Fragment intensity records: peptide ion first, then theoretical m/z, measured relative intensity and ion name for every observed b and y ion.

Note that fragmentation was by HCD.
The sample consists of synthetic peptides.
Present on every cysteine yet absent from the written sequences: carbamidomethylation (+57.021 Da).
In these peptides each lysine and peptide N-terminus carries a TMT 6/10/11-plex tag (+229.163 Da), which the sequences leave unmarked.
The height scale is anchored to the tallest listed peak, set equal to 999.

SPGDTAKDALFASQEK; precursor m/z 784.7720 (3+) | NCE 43
{317.202, 999} b(1)
{376.276, 639} y(1)
{471.276, 50} b(3)
{505.318, 250} y(2)
{558.327, 60} b(7)++
{586.303, 509} b(4)
{615.840, 609} b(8)++
{633.377, 130} y(3)
{651.359, 190} b(9)++
{687.351, 90} b(5)
{707.901, 130} b(10)++
{720.409, 280} y(4)
{758.388, 80} b(6)
{781.435, 60} b(11)++
{791.446, 230} y(5)
{816.953, 30} b(12)++
{860.470, 20} b(13)++
{884.006, 40} y(12)++
{924.499, 10} b(14)++
{938.514, 150} y(6)
{941.520, 30} y(13)++
{1018.557, 30} y(15)++
{1051.599, 40} y(7)
{1122.636, 100} y(8)
{1230.673, 40} b(8)
{1237.663, 40} y(9)
{1414.794, 20} b(10)

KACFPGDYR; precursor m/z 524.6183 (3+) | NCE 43
{175.119, 230} y(1)
{294.218, 40} b(1)++
{329.736, 50} b(2)++
{338.182, 999} y(2)
{409.752, 210} b(3)++
{483.286, 80} b(4)++
{510.231, 10} y(4)
{560.323, 40} b(6)++
{587.428, 20} b(1)
{607.283, 50} y(5)
{617.836, 180} b(7)++
{754.352, 10} y(6)
{818.496, 10} b(3)
{985.420, 20} y(8)

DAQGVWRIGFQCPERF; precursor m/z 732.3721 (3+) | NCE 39
{166.086, 127} y(1)
{226.119, 63} y(3)++
{322.187, 380} y(2)
{345.197, 840} b(1)
{416.234, 270} b(2)
{521.785, 349} b(7)++
{544.293, 349} b(3)
{548.283, 285} y(4)
{578.327, 63} b(8)++
{601.314, 999} b(4)
{606.838, 159} b(9)++
{680.372, 285} b(10)++
{700.383, 936} b(5)
{708.313, 190} y(5)
{744.401, 412} b(11)++
{748.367, 48} y(11)++
{824.417, 190} b(12)++
{836.372, 159} y(6)
{886.462, 143} b(6)
{925.960, 365} y(15)++
{937.464, 127} b(14)++
{983.440, 143} y(7)
{1040.462, 460} y(8)
{1153.546, 285} y(9)

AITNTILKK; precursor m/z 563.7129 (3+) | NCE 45
{301.207, 999} b(1)
{367.270, 30} y(2)++
{376.276, 669} y(1)
{414.291, 420} b(2)
{423.812, 60} y(3)++
{480.355, 40} y(4)++
{515.339, 250} b(3)
{530.878, 50} y(5)++
{587.900, 40} y(6)++
{629.382, 320} b(4)
{638.424, 110} y(7)++
{657.431, 30} b(8)++
{694.966, 30} y(8)++
{730.430, 340} b(5)
{733.534, 120} y(2)
{843.514, 170} b(6)
{846.618, 130} y(3)
{956.598, 100} b(7)
{959.702, 40} y(4)
{1060.749, 20} y(5)
{1174.792, 30} y(6)
{1275.840, 20} y(7)

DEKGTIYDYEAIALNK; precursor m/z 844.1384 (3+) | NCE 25
{345.197, 50} b(1)
{376.276, 170} y(1)
{444.763, 20} b(4)++
{490.319, 539} y(2)
{495.287, 30} b(5)++
{551.829, 150} b(6)++
{603.403, 490} y(3)
{633.351, 160} y(9)++
{674.440, 769} y(4)
{690.874, 819} b(8)++
{772.406, 210} b(9)++
{787.524, 330} y(5)
{821.948, 50} y(12)++
{836.927, 619} b(10)++
{858.561, 240} y(6)
{872.446, 979} b(11)++
{928.988, 999} b(12)++
{964.506, 829} b(13)++
{987.604, 110} y(7)
{1021.048, 370} b(14)++
{1078.070, 120} b(15)++
{1093.609, 40} y(15)++
{1150.667, 300} y(8)
{1265.714, 60} b(7)
{1428.757, 30} y(10)